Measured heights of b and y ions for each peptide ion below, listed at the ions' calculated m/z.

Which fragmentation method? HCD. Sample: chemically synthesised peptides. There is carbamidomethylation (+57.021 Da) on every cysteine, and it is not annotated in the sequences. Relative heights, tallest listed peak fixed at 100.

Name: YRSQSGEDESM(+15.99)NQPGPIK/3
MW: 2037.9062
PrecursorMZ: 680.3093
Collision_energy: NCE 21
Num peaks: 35
147.1128 21 y1
256.1656 2 y5 2+
260.1969 2 y2
320.1717 4 b2
357.2496 15 y3
404.6828 3 b7 2+
414.2711 6 y4
450.7340 4 y8 2+
462.1963 10 b8 2+
494.2500 27 y9 2+
511.3239 100 y5
526.7176 17 b9 2+
535.2623 6 b4
558.7713 6 y10 2+
570.2336 12 b10 2+
616.2848 8 y11 2+
622.2944 5 b5
639.3824 7 y6
643.7513 11 b11 2+
679.3158 3 b6
700.7728 13 b12 2+
753.4254 21 y7
764.8021 83 b13 2+
808.3584 15 b7
841.8392 13 b15 2+
900.4608 13 y8
923.3854 9 b8
946.9076 27 b17 2+
987.4928 14 y9
1052.4280 18 b9
1116.5354 4 y10
1139.4600 5 b10
1231.5624 3 y11
1286.4954 3 b11
1528.5969 2 b13

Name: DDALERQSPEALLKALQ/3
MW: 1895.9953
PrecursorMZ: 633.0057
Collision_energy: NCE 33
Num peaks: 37
147.0764 56 y1
231.0612 100 b2
260.1605 16 y2
286.6920 1 y5 2+
302.0983 55 b3
331.1976 5 y3
343.2340 3 y6 2+
350.6667 1 b6 2+
414.6960 5 b7 2+
415.1823 10 b4
443.2738 1 y8 2+
458.2120 12 b8 2+
459.2926 30 y4
491.8002 31 y9 2+
506.7383 6 b9 2+
535.3162 1 y10 2+
544.2249 2 b5
571.2596 8 b10 2+
572.3766 35 y5
606.7782 9 b11 2+
663.3203 3 b12 2+
677.3961 7 y12 2+
700.3260 7 b6
741.9174 22 y13 2+
756.4978 20 y7
798.4594 14 y14 2+
819.4283 5 b15 2+
828.3846 9 b7
833.9780 12 y15 2+
875.9703 2 b16 2+
885.5404 5 y8
891.4915 1 y16 2+
915.4166 28 b8
982.5931 8 y9
1069.6252 1 y10
1141.5120 3 b10
1212.5491 4 b11

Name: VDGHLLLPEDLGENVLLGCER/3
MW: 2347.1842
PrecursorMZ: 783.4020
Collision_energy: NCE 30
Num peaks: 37
175.1190 7 y1
304.1616 4 y2
374.1945 1 y6 2+
409.1830 5 b4
423.7287 1 y7 2+
464.1922 9 y3
487.7689 1 b9 2+
521.2137 99 y4
545.2715 11 y9 2+
545.2824 11 b10 2+
573.7822 3 y10 2+
601.8244 5 b11 2+
630.3243 9 y11 2+
630.3351 9 b12 2+
634.2977 69 y5
635.3511 27 b6
694.8564 10 b13 2+
747.3818 100 y6
748.4352 83 b7
751.8779 16 b14 2+
800.8854 8 y14 2+
801.4121 32 b15 2+
846.4502 18 y7
857.9542 5 b16 2+
914.4962 2 b17 2+
960.4931 22 y8
970.5115 3 y17 2+
974.5306 4 b9
1089.5358 20 y9
1089.5575 20 b10
1146.5571 17 y10
1202.6416 8 b11
1259.6412 6 y11
1259.6631 6 b12
1388.7056 4 b13
1502.7485 3 b14
1503.7108 2 y13

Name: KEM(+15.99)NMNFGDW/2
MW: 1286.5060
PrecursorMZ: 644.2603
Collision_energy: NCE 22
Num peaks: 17
205.0972 66 y1
320.1241 32 y2
377.1456 12 y3
382.6569 2 b6 2+
405.1802 6 b3
456.1911 4 b7 2+
519.2231 3 b4
524.2140 17 y4
542.2153 7 b9 2+
638.2569 10 y5
650.2637 18 b5
764.3066 22 b6
769.2974 3 y6
883.3403 3 y7
911.3750 31 b7
968.3964 26 b8
1083.4233 100 b9

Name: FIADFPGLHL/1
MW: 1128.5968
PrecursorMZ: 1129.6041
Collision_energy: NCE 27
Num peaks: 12
269.1608 21 y2
382.2449 3 y3
439.2664 5 y4
447.2238 5 b4
536.3191 100 y5
594.2922 7 b5
683.3875 53 y6
748.3665 7 b7
798.4145 10 y7
861.4505 24 b8
869.4516 12 y8
998.5094 55 b9

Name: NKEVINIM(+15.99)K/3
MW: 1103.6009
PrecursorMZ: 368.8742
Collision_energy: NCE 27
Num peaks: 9
147.1128 36 y1
243.1452 16 b2
294.1482 40 y2
372.1878 33 b3
407.2323 23 y3
471.2562 100 b4
521.2752 61 y4
584.3402 7 b5
634.3593 3 y5

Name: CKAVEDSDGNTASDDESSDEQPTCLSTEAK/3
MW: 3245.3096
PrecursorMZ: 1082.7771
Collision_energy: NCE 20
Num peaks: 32
147.1128 5 y1
218.1499 6 y2
448.2402 6 y4
459.2384 6 b4
503.7473 26 y9 2+
535.2722 9 y5
567.7766 8 y10 2+
588.2810 6 b5
648.3563 5 y6
703.3079 5 b6
733.3274 5 y13 2+
776.8434 4 y14 2+
808.3869 7 y7
847.8259 7 b16 2+
891.3420 6 b17 2+
992.3715 15 b19 2+
999.9077 9 y18 2+
1006.4874 100 y9
1056.8927 16 b20 2+
1076.4313 9 b10
1085.9501 5 y20 2+
1120.9220 49 b21 2+
1134.5459 11 y10
1177.4790 7 b11
1248.5161 7 b12
1263.5885 7 y11
1378.6155 6 y12
1450.5695 6 b27 2+
1450.5751 6 b14
1465.6475 5 y13
1552.6796 8 y14
1694.6447 5 b16

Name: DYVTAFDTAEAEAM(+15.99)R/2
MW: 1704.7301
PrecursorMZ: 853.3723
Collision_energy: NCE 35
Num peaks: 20
175.1190 12 y1
279.0975 100 b2
322.1544 3 y2
378.1660 19 b3
393.1915 10 y3
447.7029 1 y8 2+
479.2137 11 b4
522.2341 7 y4
550.2507 3 b5
593.2712 12 y5
697.3192 1 b6
722.3138 10 y6
793.3509 9 y7
894.3986 14 y8
1009.4255 16 y9
1156.4939 16 y10
1227.5310 8 y11
1313.5532 1 b12
1328.5787 11 y12
1427.6471 1 y13

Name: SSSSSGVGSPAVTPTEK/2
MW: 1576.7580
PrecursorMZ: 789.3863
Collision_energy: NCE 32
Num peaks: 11
147.1128 10 y1
175.0713 12 b2
276.1554 7 y2
377.2031 7 y3
474.2558 100 y4
575.3035 55 y5
674.3719 8 y6
842.4618 48 y8
1142.6052 23 y12
1229.6372 13 y13
1316.6692 6 y14

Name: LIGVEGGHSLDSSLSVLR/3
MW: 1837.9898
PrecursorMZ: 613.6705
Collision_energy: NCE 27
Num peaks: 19
175.1190 2 y1
227.1754 17 b2
284.1969 5 b3
288.2030 1 y2
383.2653 2 b4
387.2714 1 y3
474.3035 2 y4
587.3875 2 y5
607.3304 2 y11 2+
635.8411 1 y12 2+
674.4196 1 y6
728.8732 16 y14 2+
761.4516 3 y7
778.4073 6 y15 2+
806.9181 100 y16 2+
863.4601 8 y17 2+
876.4785 5 y8
989.5626 1 y9
1076.5946 2 y10